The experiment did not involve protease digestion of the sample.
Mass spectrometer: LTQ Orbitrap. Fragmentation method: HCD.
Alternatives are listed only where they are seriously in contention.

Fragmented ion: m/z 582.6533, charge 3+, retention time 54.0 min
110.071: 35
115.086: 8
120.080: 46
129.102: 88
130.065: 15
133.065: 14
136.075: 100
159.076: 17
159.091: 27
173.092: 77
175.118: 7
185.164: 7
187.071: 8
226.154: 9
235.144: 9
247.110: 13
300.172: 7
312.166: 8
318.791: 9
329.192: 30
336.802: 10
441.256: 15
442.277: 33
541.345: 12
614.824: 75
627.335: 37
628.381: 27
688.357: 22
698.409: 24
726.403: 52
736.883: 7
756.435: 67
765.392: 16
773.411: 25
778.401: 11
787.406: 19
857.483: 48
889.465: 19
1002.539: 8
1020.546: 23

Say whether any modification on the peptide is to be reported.
No, nothing to report.

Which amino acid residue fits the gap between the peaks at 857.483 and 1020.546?
Taking the difference yields 163.063, in agreement with tyrosine (Y), residue mass 163.063.

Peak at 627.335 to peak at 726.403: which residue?
With a residue mass of 99.068, valine (V) matches the gap of 99.068.

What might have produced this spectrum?
1. GRQVWVYTGASVLGPR 0.99

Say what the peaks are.
- 175.118: y1
- 329.192: y3
- 442.277: y4
- 541.345: y5
- 628.381: y6
- 756.435: y8
- 857.483: y9
- 1020.546: y10
- 441.256: b4
- 627.335: b5
- 726.403: b6
- 889.465: b7
- 312.166: y3-NH3
- 1002.539: y10-H2O
- 698.409: a6
- 159.076: TG internal
- 136.075: imm. Y
- 159.091: imm. W